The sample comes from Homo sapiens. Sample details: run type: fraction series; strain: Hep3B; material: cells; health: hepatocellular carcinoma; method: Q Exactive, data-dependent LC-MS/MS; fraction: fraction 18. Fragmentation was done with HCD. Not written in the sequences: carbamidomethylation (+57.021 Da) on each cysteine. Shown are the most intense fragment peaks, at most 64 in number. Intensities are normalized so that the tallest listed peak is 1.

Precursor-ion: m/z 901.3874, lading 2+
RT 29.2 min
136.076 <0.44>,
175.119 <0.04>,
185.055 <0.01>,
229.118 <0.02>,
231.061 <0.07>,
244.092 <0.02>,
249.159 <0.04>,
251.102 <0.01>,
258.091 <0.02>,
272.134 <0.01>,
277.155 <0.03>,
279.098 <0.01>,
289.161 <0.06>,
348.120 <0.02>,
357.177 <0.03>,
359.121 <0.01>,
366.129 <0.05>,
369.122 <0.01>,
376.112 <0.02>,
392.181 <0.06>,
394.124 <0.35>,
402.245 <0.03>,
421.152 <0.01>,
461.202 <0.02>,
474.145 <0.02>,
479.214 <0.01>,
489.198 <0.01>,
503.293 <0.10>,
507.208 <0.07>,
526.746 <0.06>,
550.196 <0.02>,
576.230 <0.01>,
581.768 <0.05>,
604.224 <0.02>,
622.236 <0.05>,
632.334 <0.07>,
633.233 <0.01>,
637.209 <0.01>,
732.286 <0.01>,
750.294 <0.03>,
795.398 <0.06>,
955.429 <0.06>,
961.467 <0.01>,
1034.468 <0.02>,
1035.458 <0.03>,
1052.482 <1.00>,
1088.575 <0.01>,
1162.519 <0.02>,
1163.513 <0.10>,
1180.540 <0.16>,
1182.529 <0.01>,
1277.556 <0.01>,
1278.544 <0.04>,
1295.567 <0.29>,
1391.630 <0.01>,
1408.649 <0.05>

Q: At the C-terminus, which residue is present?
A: That is arginine (R).

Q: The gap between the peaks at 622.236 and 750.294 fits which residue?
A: They sit 128.058 apart, and that matches glutamine (Q) (residue mass 128.059).

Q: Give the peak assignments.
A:
ion	m/z
y1 +R	175.119
y2 +N	289.161
y3 +I	402.245
y4 +T	503.293
y5 +E	632.334
y6 +Y	795.398
y7 +C	955.429
y8 +P	1052.482
y8^2+	526.746
y9 +Q	1180.540
y10 +D	1295.567
y11 +L	1408.649
b2 +DD	231.061
b3 +Y	394.124
b4 +L	507.208
b5 +D	622.236
b6 +Q	750.294
y2-17	272.134
y8-18	1034.468
y8-17	1035.458
y9-17	1163.513
y9-18^2+	581.768
y10-18	1277.556
y10-17	1278.544
y11-17	1391.630
b3-18	376.112
b4-18	489.198
b5-18	604.224
b6-18	732.286
a3	366.129
a4	479.214
int. LD	229.118
int. DQ	244.092
int. YL-28	249.159
int. DY-28	251.102
int. PC	258.091
int. YL	277.155
int. DY	279.098
int. LDQ	357.177
int. DYL	392.181
int. PCY	421.152
int. PCYE	550.196
imm(Y)	136.076

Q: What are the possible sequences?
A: DDYLDQPCYETINR (prob. 0.99)

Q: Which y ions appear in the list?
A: y1, y2, y3, y4, y5, y6, y7, y8, y9, y10 and y11.

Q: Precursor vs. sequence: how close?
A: Calculated m/z: 901.3885; error: -1.2 ppm.

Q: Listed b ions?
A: b2, b3, b4, b5 and b6.